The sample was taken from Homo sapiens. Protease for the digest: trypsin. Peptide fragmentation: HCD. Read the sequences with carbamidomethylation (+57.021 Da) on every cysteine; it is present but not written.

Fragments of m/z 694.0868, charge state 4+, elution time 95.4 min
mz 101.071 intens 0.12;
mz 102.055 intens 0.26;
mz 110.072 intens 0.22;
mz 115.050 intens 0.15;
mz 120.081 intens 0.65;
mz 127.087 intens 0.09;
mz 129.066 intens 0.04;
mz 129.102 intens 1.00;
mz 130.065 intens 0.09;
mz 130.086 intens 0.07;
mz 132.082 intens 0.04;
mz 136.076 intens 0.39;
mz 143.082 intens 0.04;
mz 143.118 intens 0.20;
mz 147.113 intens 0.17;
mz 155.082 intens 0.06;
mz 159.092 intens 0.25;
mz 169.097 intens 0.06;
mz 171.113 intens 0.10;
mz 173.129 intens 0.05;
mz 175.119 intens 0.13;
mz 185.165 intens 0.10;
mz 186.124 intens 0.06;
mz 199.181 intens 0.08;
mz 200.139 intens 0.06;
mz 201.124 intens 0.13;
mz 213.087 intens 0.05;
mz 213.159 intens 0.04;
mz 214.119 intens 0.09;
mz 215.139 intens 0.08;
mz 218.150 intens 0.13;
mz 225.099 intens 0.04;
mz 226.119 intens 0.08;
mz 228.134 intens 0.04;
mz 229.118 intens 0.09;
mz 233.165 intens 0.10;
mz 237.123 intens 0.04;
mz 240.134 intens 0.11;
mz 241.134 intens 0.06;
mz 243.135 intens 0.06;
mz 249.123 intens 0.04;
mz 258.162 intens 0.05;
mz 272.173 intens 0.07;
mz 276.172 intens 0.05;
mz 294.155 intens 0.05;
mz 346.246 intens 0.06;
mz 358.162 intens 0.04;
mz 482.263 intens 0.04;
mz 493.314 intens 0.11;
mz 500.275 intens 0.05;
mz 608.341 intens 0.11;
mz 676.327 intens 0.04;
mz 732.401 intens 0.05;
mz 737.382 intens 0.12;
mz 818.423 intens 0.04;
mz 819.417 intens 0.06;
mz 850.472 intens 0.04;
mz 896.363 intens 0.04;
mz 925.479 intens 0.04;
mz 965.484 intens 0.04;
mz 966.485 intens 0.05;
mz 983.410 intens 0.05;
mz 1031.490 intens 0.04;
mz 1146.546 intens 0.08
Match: [+43.0058]-AVEEKIEWLESHQDADIEDFKAK, high, 90%
PTMs: carbamylation on the N-terminus; Molecular formula: C122H185N31O43; Calculated mass: 2772.3243 Da; Explained intensity: 56%; Cleavages seen: 9 of 22; Residues the ladder does not order: E3-D16
Identified fragments: 147.113 [y1]; 218.150 [y2]; 346.246 [y3]; 493.314 [y4]; 608.341 [y5]; 737.382 [y6]; 850.472 [y7]; 115.050 [b1]; 214.119 [b2]; 129.102 [y1-H2O]; 130.086 [y1-NH3]; 200.139 [y2-H2O]; 201.124 [y2-NH3]; 186.124 [a2]; 358.162 [VEE internal]; 500.275 [EEKI internal]; 101.071 [immonium Q]; 102.055 [immonium E]; 110.072 [immonium H]; 120.081 [immonium F]; 159.092 [immonium W]